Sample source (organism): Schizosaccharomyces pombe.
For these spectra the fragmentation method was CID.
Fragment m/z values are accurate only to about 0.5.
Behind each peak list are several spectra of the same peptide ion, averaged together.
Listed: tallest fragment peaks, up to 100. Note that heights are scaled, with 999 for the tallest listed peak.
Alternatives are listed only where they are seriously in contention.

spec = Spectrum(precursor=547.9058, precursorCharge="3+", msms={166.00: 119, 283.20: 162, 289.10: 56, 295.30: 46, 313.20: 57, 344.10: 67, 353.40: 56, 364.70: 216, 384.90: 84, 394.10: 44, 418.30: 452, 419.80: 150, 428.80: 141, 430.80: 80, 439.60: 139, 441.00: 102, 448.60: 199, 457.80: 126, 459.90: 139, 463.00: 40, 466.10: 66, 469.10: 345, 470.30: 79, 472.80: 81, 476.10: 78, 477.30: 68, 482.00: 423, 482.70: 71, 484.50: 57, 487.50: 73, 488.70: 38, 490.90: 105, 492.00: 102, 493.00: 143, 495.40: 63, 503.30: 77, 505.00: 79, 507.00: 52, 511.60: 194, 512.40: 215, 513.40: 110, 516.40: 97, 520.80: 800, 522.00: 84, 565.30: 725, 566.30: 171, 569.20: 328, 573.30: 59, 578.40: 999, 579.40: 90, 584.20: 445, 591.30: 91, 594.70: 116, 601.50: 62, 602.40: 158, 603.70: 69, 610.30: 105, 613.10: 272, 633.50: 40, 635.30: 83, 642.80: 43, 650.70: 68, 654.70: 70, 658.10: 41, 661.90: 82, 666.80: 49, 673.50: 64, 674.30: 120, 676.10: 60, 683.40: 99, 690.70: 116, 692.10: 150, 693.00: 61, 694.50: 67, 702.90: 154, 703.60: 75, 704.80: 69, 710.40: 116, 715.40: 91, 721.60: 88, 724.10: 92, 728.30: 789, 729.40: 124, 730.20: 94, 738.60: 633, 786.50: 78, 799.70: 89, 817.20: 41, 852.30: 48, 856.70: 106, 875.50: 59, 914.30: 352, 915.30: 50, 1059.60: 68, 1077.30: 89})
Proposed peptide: EEDLDPSQYFENR
Confidence: very strong
Close rivals: none
PTMs: none | Molecular formula: C70H100N18O28 | Bond coverage: 7 of 12 | Species: Schizosaccharomyces pombe | Residues the ladder does not order: E1-L4, P6-S7, N12-R13
Fragment assignments:
289.10,y2
418.30,y3
565.30,y4
283.20,y4^2
728.30,y5
364.70,y5^2
428.80,y6^2
520.80,y8^2
578.40,y9^2
602.40,b5
786.50,b7
914.30,b8
457.80,b8^2
1077.30,b9
613.10,b10^2
710.40,y5-H2O
584.20,b5-H2O
384.90,b7-H2O^2
566.30,y4 13C
729.40,y5 13C
915.30,b8 13C